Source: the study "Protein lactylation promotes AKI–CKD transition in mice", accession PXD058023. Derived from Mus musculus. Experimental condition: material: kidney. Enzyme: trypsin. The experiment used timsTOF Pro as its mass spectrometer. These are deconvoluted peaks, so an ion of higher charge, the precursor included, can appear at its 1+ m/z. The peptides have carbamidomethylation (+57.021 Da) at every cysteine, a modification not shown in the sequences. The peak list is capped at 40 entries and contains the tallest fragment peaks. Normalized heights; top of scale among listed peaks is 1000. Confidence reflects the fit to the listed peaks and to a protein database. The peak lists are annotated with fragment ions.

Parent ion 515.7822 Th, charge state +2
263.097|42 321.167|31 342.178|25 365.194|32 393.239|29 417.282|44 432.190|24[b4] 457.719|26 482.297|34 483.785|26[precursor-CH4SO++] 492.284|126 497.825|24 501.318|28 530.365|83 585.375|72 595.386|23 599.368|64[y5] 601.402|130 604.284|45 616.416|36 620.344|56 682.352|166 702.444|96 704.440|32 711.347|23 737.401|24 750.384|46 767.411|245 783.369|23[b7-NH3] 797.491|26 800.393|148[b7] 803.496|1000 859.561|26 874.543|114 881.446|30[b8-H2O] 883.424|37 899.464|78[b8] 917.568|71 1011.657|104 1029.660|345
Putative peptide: GLM[Oxidation]NPGK[hydroxyisobutyryl]VL
Probability correct: 40%
Not ruled out: anything else, 60%
Measured neutral mass: 1029.550 Da